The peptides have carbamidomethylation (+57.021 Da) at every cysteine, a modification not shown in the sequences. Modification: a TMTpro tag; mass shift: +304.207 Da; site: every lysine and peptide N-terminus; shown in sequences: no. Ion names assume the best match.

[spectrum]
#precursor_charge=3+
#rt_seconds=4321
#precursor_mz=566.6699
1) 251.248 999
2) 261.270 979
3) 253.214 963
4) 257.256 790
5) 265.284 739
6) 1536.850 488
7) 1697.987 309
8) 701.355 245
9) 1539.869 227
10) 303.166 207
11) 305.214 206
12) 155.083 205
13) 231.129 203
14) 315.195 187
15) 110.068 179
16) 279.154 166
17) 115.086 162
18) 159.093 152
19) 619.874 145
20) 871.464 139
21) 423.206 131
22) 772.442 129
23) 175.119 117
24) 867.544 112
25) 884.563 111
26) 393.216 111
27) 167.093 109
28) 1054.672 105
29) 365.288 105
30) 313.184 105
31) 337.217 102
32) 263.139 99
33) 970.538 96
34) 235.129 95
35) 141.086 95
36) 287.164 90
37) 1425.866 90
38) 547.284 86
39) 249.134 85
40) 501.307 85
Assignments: y1+ at 175.119, y5+ at 547.284, y7+ at 701.355, y9+ at 871.464, y10+ at 970.538, b6+ at 884.563, b8+ at 1054.672, b10++ at 619.874, b2-NH3+ at 501.307, b6-NH3+ at 867.544, intact tag at 305.214
First choice: RGPLVGIGPSSTPR
Est. probability: 90%
Mods: only the fixed ones
Elemental formula: C68[13C]7H129N21[15N]2O21
Calculated mass: 1696.9909 Da
Matched intensity: 15%
Precursor neutral mass: 1696.988 Da
Stretches of unproven order: R1-L4, S11-P13

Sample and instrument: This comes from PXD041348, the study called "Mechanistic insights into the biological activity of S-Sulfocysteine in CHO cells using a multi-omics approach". Species of origin: Cricetulus griseus. Sample details: run type: fraction series; strain: CHO-K1 GS; material: cells; extract: tryptic peptides, high pH reversed-phase fraction; fraction: fraction 4. Cleaved with trypsin. Measured on timsTOF Pro.